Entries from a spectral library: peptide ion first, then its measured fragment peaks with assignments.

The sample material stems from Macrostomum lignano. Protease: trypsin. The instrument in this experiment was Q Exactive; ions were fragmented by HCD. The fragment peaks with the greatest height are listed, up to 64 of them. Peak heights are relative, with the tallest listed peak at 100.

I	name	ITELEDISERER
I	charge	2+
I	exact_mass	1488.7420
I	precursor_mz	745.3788
m/z (Th)     Intensity    ion
102.055      5            Imm-E
110.072      8
112.087      7            Imm-R-NH3
129.102      16
136.076      5
142.123      8
147.113      5
175.119      46           y1
187.144      24           a2
197.129      37           b2-H2O
203.103      5            internal TE-CO
210.660      7
210.672      43
213.088      6            internal TE-H2O
215.140      28           b2
225.124      4            internal EL-H2O
228.135      4
231.098      17           internal TE
243.134      10           internal EL
272.161      5
304.162      7            y2
326.171      41           b3-H2O
344.182      25           b3
358.161      6            internal LED
360.139      5
395.215      100          y6 2+
397.208      5
398.211      10
443.235      5            y3-NH3
444.213      4            y7-NH3 2+
452.729      26           y7 2+
457.267      6            b4
460.262      14           y3
517.247      5            y8 2+
527.283      4
572.278      5            y4-NH3
573.791      26           y9 2+
588.251      4
629.306      7            y10-H2O 2+
633.322      5
638.312      10           y10 2+
659.313      23           y5-NH3
676.338      5            y5
688.837      26           y11 2+
701.337      8            b6
714.361      4
723.368      9
736.374      20           prec-H2O 2+
772.393      10           y6-NH3
789.422      17           y6
887.424      17           y7-NH3
904.451      8            y7
973.462      6
991.473      4
1016.465     14           y8-NH3
1033.494     6            y8
1129.548     12           y9-NH3
1186.591     4            b10
1225.637     5
1258.594     7            y10-NH3
1287.641     6            a11
1315.633     7            b11
1334.648     5
1359.643     4            y11-NH3
Assignment confidence: 99%

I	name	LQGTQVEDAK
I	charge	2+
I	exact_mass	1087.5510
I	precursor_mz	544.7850
m/z (Th)     Intensity    ion
101.072      26           Imm-Q
102.056      44           Imm-E
110.072      29
113.071      7
115.087      11
122.082      10
127.087      7
129.066      13
129.102      100          y1-H2O
130.050      7
130.087      21           y1-NH3
131.082      9
131.118      41
136.076      13
141.066      8
143.082      7
143.118      15
147.113      28           y1
152.057      9
155.082      26
158.092      8
159.077      11
171.076      7
171.113      9
173.092      36
173.129      10
175.119      49
183.077      19
185.092      7
197.129      17
200.140      9            y2-H2O
201.087      28
201.124      12           y2-NH3
208.097      10
209.034      33
212.103      7
215.139      9
218.150      35           y2
225.124      19           b2-NH3
237.040      7
240.134      9
242.150      25           b2
243.134      7
244.166      10
259.023      8
269.124      10           internal QGT-H2O
287.135      10           internal QGT
312.119      10
330.129      7
333.176      11           y3
379.730      7
437.199      9
462.220      16           y4
479.236      10           y9-H2O 2+
516.326      14
535.284      8
561.288      14           y5
614.326      8
645.369      23
758.455      17
790.397      7            y7
847.416      49           y8
887.498      9
958.450      8            y9-NH3
Assignment confidence: 99%

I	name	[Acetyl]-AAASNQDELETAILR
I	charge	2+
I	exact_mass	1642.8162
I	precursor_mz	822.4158
m/z (Th)     Intensity    ion
101.071      4            Imm-Q
104.108      5
115.087      5            internal AA-CO
120.081      4
122.081      4
129.102      6
132.077      3
134.994      5
135.081      5
136.076      3
143.082      5            internal AA
157.097      7            a2
159.076      5            internal AS
167.020      3
173.129      3
175.119      28           y1
184.073      8            internal SN-H2O
185.092      100          b2
199.181      6
201.123      4
202.083      7            internal SN
212.103      6            internal AAS-H2O
226.082      3
228.134      10           a3
230.114      6            internal AAS
243.109      5            internal NQ
244.093      4            internal QD
256.129      52           b3
271.177      4            y2-NH3
272.124      6
288.203      32           y2
313.114      4
315.166      3            a4
325.151      9            b4-H2O
330.141      5            internal SNQ
343.161      11           b4
357.214      3
358.136      3            internal NQD
401.287      19           y3
411.114      3
428.141      4
439.194      3            b5-H2O
445.168      3            internal SNQD
472.324      16           y4
557.184      3
570.216      3
572.813      4
573.372      31           y5
585.262      7            b6
684.405      4            y6-H2O
702.415      31           y6
815.499      28           y7
926.532      8            y8-H2O
944.542      25           y8
1041.557     8            y9-H2O
1059.569     43           y9
1154.641     4
1169.616     4            y10-H2O
1170.605     9            y10-NH3
1187.627     16           y10
1284.642     5            y11-NH3
1301.670     19           y11
1371.678     8            y12-NH3
1388.702     24           y12
Assignment confidence: 99%

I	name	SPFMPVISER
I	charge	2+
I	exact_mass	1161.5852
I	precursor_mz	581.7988
m/z (Th)     Intensity    ion
101.071      5
103.054      3
104.053      5            Imm-M
110.072      11
115.087      5
120.081      100          Imm-F
129.102      64
130.086      5
136.076      6
143.118      9
147.113      10
155.081      7
155.118      6
157.097      65           a2
157.134      5
159.092      6
169.134      12           internal PV-CO
173.128      5
175.119      30           y1
183.113      7
185.092      32           b2
185.165      3
197.129      13           internal PV
203.118      9
209.242      4
209.252      80
212.103      3
217.134      18           internal PF-CO
226.118      6
228.134      4
245.129      17           internal PF
251.122      5
257.125      6
257.161      5
262.140      9
284.124      5
285.156      6
310.212      4            internal PVI
311.170      5
314.151      14           b3-H2O
328.197      6
332.161      42           b3
350.704      7            y6 2+
356.192      4
374.165      4            y3-NH3
387.203      4
391.191      4            y3
409.209      4
435.206      5            a4
463.200      4            b4
466.228      10
504.277      7            y4
517.312      3
537.267      7
603.343      7            y5
650.352      12
683.376      4            y6-NH3
700.400      79           y6
729.388      4
806.438      5
831.438      16           y7
934.500      4
978.511      15           y8
1005.533     5
Assignment confidence: 99%

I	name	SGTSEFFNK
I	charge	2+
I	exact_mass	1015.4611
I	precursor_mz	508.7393
m/z (Th)     Intensity    ion
102.055      13           Imm-E
104.108      22
117.066      24           a2
120.081      60           Imm-F
122.081      30
129.066      12
129.102      100          y1-H2O
130.086      20           y1-NH3
131.016      12
134.993      50
136.076      41
145.061      37           b2
147.113      31           y1
159.077      16
159.113      19
166.966      15
167.020      31
171.077      15
175.119      38
177.004      91
184.073      34
187.108      13
189.087      12
195.015      19
196.145      20
197.129      26
199.181      14
200.103      31
202.065      16
202.082      32
205.035      20
209.030      19
214.155      12
217.082      19
225.025      12
226.119      27
228.098      16           b3-H2O
244.129      17           y2-NH3
246.109      12           b3
261.156      51           y2
265.002      12
283.013      22
338.182      13
360.199      16
361.183      16
364.150      14           internal SEF
408.224      29           y3
425.004      16
456.217      17           y8-H2O 2+
460.252      25
473.283      19
490.051      19
499.768      20
538.264      16           y4-NH3
555.293      31           y4
619.305      14
651.347      15
660.369      17
673.400      25
684.336      19           y5
744.437      21
771.367      29           y6
775.395      26
831.459      11
Assignment confidence: 99%